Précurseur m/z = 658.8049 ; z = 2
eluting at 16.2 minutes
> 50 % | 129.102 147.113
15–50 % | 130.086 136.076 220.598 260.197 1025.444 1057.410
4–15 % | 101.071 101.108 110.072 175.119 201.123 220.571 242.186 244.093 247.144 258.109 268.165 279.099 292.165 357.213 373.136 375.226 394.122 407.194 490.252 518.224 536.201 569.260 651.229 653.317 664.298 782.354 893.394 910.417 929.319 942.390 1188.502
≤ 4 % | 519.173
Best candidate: KYDQEYDDIK
Certainty: 99%
Other possibilities: none
Modified residues: none
Formula: C58H85N13O22
Monoisotopic mass: 1315.5932 Da
Mass error: +1.5 ppm
Intensity explained: 86%
Backbone bonds with an ion: 9 of 9
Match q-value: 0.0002
Order not shown by the fragments: none
Fragment assignments: 101.07 (immonium Q); 101.11 (a1); 129.10 (y1-H2O); 130.09 (y1-NH3); 136.08 (immonium Y); 147.11 (y1); 242.19 (y2-H2O); 244.09 (internal DQ); 258.11 (internal QE); 260.20 (y2); 279.10 (internal YD); 292.17 (b2); 357.21 (y3-H2O); 373.14 (internal DQE); 375.23 (y3); 394.12 (internal YDD); 407.19 (b3); 490.25 (y4); 518.22 (b4-NH3); 536.20 (internal YDQE); 653.32 (y5); 664.30 (b5); 782.35 (y6); 893.39 (y7-NH3); 910.42 (y7); 942.39 (b7); 1025.44 (y8); 1057.41 (b8); 1188.50 (y9)

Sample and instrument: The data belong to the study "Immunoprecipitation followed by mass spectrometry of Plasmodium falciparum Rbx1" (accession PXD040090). The sample derives from Plasmodium falciparum 3D7. Interaction partners of the Plasmodium falciparum RING-box protein Rbx1 were identified by Myc-Trap immunoprecipitation from parasites episomally expressing myc-tagged PfRbx1. Wild type D10 parasites processed the same way served as the control, with three experiments each. Experimental condition: treatment: Myc-Trap immunoprecipitation; extract: anti-Myc immunoprecipitate eluate. Protein digestion was performed with trypsin. Which instrument and fragmentation? Q Exactive HF and HCD.